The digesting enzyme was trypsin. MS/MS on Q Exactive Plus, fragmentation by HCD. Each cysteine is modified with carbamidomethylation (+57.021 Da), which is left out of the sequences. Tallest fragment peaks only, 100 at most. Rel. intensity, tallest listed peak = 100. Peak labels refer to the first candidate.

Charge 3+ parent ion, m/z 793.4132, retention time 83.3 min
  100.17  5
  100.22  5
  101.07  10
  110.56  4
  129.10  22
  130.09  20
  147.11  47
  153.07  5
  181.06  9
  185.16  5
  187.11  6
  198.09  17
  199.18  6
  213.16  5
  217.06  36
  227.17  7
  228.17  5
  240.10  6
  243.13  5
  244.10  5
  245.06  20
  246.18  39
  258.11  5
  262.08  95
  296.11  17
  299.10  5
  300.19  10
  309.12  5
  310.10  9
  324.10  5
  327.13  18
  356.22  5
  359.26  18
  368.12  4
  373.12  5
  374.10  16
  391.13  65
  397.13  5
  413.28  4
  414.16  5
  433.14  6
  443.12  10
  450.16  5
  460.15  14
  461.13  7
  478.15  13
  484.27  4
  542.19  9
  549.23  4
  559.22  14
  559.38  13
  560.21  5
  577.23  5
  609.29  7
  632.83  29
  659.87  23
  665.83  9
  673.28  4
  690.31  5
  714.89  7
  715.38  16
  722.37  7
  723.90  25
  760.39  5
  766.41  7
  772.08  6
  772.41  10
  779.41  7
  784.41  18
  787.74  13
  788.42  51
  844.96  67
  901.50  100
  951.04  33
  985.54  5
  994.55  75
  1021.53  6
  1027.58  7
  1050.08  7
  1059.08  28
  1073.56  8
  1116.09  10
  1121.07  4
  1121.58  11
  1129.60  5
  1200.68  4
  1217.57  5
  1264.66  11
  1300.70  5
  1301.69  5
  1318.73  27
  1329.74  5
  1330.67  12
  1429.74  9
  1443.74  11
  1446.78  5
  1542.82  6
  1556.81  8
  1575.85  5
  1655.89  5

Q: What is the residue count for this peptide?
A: Its length is 20 residues.

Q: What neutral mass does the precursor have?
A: It comes to 2377.218 Da, via (m/z − 1.00728) × 3.

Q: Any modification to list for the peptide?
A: Yep: oxidation on M1.

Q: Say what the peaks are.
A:
y1 147.11
y2 246.18
y3 359.26
y5 559.38
y11 1318.73
y11^2+ 659.87
y12 1446.78
y12^2+ 723.90
y13 1575.85
y13^2+ 788.42
y14^2+ 844.96
y15^2+ 901.50
y16^2+ 951.04
y17^2+ 994.55
y18^2+ 1059.08
y19^2+ 1116.09
b2 262.08
b3 391.13
b4 478.15
b5 577.23
b6 690.31
y1-18 129.10
y1-17 130.09
y2-18 228.17
y7-17 772.41
y12-18^2+ 714.89
y12-17^2+ 715.38
y13-18^2+ 779.41
y17-18^2+ 985.54
b2-64 198.09
b2-17 245.06
b3-64 327.13
b3-18 373.12
b3-17 374.10
b4-64 414.16
b4-18 460.15
b4-17 461.13
b5-18 559.22
b6-17 673.28
a5 549.23
precursor-64^3+ 772.08
precursor-17^3+ 787.74
internal VL-28 185.16
internal SV 187.11
internal LL-28 199.18
internal VL 213.16
internal LL 227.17
internal EQ-18 240.10
internal LE 243.13
internal EQ 258.11
internal SVL 300.19
internal LLE 356.22
internal SVLL 413.28
internal LLEQ 484.27
imm(Q) 101.07

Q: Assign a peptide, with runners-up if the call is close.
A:
1. M[Oxidation]NESVLLEQPYIRDDSILVK (99%)

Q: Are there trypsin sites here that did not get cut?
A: After R13; 1 in total.

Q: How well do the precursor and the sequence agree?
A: The calculated m/z equals 793.4139; accordingly, the error equals -0.9 ppm.

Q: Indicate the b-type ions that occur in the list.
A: b2, b3, b4, b5 and b6.